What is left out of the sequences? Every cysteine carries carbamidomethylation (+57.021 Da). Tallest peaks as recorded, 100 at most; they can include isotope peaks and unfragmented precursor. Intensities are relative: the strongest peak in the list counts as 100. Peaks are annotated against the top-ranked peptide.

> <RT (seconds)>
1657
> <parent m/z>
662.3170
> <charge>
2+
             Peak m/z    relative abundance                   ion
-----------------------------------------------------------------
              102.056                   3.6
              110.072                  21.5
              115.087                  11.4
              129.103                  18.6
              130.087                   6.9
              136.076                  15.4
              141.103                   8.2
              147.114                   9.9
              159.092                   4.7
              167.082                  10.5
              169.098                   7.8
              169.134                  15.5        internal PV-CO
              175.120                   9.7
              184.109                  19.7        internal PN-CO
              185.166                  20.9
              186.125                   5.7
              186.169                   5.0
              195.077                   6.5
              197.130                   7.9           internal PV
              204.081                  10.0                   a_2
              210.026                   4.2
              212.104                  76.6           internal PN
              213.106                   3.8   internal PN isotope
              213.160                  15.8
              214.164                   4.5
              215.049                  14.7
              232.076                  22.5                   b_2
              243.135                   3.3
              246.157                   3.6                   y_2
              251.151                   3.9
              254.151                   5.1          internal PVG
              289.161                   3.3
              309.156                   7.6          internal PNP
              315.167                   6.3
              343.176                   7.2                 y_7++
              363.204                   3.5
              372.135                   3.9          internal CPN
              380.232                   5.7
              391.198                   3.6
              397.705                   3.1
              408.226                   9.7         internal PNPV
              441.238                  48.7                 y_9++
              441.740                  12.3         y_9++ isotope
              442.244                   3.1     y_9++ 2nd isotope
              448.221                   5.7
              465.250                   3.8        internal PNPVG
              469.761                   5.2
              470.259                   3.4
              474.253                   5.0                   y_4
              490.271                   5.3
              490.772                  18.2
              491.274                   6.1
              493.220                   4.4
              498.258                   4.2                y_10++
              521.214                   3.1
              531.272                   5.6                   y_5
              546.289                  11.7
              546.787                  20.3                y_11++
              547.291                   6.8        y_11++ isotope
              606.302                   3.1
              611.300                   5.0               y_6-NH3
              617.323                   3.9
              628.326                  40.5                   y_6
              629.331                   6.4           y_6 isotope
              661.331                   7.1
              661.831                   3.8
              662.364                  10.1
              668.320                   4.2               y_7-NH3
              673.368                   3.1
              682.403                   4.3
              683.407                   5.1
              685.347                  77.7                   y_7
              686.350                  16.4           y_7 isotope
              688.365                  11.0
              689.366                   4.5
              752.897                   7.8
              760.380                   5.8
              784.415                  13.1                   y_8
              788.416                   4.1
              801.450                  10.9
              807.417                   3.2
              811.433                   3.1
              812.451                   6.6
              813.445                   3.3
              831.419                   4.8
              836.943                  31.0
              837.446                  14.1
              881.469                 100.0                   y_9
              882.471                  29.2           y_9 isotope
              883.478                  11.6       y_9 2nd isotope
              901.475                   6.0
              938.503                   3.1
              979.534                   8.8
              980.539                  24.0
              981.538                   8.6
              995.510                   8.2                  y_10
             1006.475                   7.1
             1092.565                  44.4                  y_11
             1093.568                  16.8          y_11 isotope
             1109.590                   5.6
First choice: ACPNPVGPGPMGR[Methyl]
Match confidence: 0.85
Alternatives: other - 0.15
Formula: C55H90N18O16S2
Calculated monoisotopic mass: 1322.6224 Da
Precursor error: -2.2 ppm
Backbone bonds with an ion: 9 of 12
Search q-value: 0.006
Source protein: CCHC-type domain-containing protein (FUG_LOCUS477486, A0A4U9ET18)
Species: Gibberella zeae
Order not shown by the fragments: A1-C2, P10-M11, G12-R13

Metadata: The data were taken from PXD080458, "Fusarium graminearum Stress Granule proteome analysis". The sample was prepared from Fusarium graminearum. The sample: extract: stress granule-enriched fraction. For digestion, trypsin was used. Recorded on Q Exactive.